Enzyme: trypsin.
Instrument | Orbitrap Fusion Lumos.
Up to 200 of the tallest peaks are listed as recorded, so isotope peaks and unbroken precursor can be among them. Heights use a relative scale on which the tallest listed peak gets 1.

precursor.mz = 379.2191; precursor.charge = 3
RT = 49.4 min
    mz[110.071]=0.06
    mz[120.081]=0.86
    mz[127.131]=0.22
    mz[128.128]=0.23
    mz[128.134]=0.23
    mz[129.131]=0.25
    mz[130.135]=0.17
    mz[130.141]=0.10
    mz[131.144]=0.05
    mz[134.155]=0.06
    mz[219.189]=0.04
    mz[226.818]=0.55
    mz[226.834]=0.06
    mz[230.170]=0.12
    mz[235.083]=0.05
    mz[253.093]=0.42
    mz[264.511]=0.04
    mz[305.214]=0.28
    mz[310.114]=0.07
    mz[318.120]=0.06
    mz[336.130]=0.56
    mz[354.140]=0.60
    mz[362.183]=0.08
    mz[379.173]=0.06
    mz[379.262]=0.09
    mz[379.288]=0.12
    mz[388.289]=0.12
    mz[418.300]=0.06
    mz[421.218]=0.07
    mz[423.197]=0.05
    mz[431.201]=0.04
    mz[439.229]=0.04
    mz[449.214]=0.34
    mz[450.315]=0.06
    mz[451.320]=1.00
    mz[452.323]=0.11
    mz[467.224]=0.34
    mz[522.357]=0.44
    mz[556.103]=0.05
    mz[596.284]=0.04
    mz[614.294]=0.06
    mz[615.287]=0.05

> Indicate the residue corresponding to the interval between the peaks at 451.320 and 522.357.
Taking the difference yields 71.037, in agreement with alanine (A), residue mass 71.037.

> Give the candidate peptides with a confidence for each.
DHTLFAK[TMTpro]
Estimated probability: 99%
Runners-up: none close

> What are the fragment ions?
110.071 imm H, 120.081 imm F, 127.131 reporter, 128.128 reporter, 128.134 reporter, 129.131 reporter, 130.135 reporter, 130.141 reporter, 131.144 reporter, 134.155 reporter, 235.083 b2-18, 253.093 b2, 305.214 intact tag, 336.130 b3-18, 354.140 b3, 439.229 a4, 449.214 b4-18, 451.320 y1, 452.323 y1 isotope, 467.224 b4, 522.357 y2, 596.284 b5-18, 614.294 b5

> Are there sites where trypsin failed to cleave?
It has none.

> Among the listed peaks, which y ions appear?
y1 and y2.

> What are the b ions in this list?
b2, b3, b4 and b5.